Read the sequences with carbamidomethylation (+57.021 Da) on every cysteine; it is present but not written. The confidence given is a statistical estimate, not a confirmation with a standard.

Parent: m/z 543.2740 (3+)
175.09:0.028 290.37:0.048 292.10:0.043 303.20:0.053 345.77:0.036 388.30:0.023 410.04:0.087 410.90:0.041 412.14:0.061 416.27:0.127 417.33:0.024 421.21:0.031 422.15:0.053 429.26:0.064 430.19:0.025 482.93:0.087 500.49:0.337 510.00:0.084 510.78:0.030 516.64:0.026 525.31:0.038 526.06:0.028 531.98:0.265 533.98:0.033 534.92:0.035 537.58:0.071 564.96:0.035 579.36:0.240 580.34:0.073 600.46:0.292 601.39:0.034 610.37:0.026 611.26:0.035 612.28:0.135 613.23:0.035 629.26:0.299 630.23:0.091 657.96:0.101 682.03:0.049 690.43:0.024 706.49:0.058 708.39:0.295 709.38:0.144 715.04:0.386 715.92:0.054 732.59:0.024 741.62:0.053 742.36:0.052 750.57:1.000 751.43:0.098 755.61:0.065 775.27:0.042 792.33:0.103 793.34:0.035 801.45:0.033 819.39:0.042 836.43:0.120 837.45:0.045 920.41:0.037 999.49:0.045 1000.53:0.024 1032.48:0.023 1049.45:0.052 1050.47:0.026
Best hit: KANDAEYQEYIKR - very strong, 99%
Mods: none
Chemical formula: C71H110N20O24
Matched intensity: 74%
Measured neutral mass: 1626.800 Da
Order not shown by the fragments: none
Peak labels: 175.09 (y1); 303.20 (y2); 416.27 (y3); 579.36 (y4); 708.39 (y5); 836.43 (y6); 999.49 (y7); 500.49 (y7 2+); 564.96 (y8 2+); 600.46 (y9 2+); 657.96 (y10 2+); 715.04 (y11 2+); 750.57 (y12 2+); 429.26 (b4); 629.26 (b6); 792.33 (b7); 920.41 (b8); 1049.45 (b9); 525.31 (b9 2+); 690.43 (y5-H2O); 819.39 (y6-NH3); 412.14 (b4-NH3); 611.26 (b6-H2O); 612.28 (b6-NH3); 775.27 (b7-NH3); 417.33 (y3 isotope); 430.19 (b4 isotope); 580.34 (y4 isotope); 613.23 (b6-NH3 isotope); 630.23 (b6 isotope); 709.38 (y5 isotope); 793.34 (b7 isotope); 837.45 (y6 isotope); 1000.53 (y7 isotope); 1050.47 (b9 isotope)

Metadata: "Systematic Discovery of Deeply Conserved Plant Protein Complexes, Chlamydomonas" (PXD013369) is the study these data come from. In terms of species, the sample is from Chlamydomonas reinhardtii. Sample conditions: run type: fraction series; material: whole cells; fraction: 50. Proteins were proteolysed with trypsin. The experiment used CID for fragmentation. The fragment scans are low resolution (about ±0.5 m/z).